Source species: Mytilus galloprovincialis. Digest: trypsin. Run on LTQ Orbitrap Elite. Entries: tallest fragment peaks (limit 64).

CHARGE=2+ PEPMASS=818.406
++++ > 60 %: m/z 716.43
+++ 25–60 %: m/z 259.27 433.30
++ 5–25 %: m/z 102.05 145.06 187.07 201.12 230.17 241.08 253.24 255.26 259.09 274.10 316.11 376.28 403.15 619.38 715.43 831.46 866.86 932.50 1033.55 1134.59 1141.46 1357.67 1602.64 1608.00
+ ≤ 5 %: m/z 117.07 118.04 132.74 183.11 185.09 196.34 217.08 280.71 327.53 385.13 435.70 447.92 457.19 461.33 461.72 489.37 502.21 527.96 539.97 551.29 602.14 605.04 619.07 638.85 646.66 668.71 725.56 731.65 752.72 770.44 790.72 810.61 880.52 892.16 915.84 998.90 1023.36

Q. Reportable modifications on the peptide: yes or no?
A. Yes. Modification entry: a TMT 6/10/11-plex tag on K13.

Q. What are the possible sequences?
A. SGEEVTTTDPWGK(+229.16)
Reliability: very high, 99%
Runners-up: n/a

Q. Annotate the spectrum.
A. y4 at 716.43, y2 at 433.30, b3 at 274.10, b4 at 403.15, y8 at 1134.59, y3 at 619.38, whole tag at 230.17, internal EE at 259.09, immonium E at 102.05, b2 at 145.06, y6 at 932.50, y1 at 376.28, internal GE at 187.07, y7 at 1033.55, internal GEE at 316.11, y5 at 831.46, internal VT at 201.12, internal EE-H2O at 241.08, b4-H2O at 385.13, internal VT-H2O at 183.11, b5 at 502.21, a2 at 117.07, internal TD at 217.08

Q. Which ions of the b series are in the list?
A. b2, b3, b4 and b5.

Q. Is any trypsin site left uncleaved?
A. No site was missed.